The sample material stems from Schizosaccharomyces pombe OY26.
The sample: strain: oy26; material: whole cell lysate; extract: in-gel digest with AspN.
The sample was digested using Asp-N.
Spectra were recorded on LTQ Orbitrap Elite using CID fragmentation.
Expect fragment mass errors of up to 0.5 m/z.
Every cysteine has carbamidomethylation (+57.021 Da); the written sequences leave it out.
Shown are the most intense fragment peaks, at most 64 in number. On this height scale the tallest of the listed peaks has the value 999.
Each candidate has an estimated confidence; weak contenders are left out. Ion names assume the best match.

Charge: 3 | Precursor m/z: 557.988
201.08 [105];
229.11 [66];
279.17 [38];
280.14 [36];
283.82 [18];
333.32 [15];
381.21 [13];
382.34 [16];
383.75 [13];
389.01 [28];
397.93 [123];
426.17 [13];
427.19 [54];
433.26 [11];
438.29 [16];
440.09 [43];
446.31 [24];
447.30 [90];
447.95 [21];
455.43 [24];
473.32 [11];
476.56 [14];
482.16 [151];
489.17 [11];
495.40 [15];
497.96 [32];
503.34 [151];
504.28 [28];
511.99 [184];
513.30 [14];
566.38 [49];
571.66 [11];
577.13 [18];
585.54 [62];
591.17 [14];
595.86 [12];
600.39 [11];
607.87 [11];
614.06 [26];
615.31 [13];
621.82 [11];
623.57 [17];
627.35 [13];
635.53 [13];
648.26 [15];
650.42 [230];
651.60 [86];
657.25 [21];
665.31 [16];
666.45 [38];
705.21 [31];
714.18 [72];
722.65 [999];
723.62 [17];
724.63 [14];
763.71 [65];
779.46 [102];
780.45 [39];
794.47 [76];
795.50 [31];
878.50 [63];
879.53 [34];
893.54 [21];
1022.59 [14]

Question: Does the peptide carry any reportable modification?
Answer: Negative.

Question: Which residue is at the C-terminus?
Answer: Lysine, symbol K.

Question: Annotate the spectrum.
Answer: 446.31 is y4, 503.34 is y5 +G, 650.42 is y6 +F, 779.46 is y7 +E, 878.50 is y8 +V, 722.65 is y13(2+), 229.11 is b2 +DL, 666.45 is b6, 794.47 is b7 +Q, 397.93 is b7(2+), 893.54 is b8 +V, 447.30 is b8(2+), 1022.59 is b9 +E, 511.99 is b9(2+), 585.54 is b10(2+) +F, 614.06 is b11(2+) +G, 763.71 is b14(2+) +SIV, 201.08 is a2, 482.16 is b4 or y13(3+), 504.28 is y5 13C, 651.60 is y6 13C, 780.45 is y7 13C, 795.50 is b7 13C, 879.53 is y8 13C

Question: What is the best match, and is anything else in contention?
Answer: DLPRALQVEFGSIVK (very strong)

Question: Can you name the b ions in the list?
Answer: b2, b6, b7, b8, b9, b10, b11 and b14.

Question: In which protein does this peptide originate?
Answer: 2-isopropylmalate synthase (leu3, O59736), residues 419 to 433.

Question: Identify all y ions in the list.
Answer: y4, y5, y6, y7, y8 and y13.

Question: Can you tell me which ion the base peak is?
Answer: The ion observed at m/z 722.65 is y13(2+). It represents the last 13 residues (PRALQVEFGSIVK), charge 2+.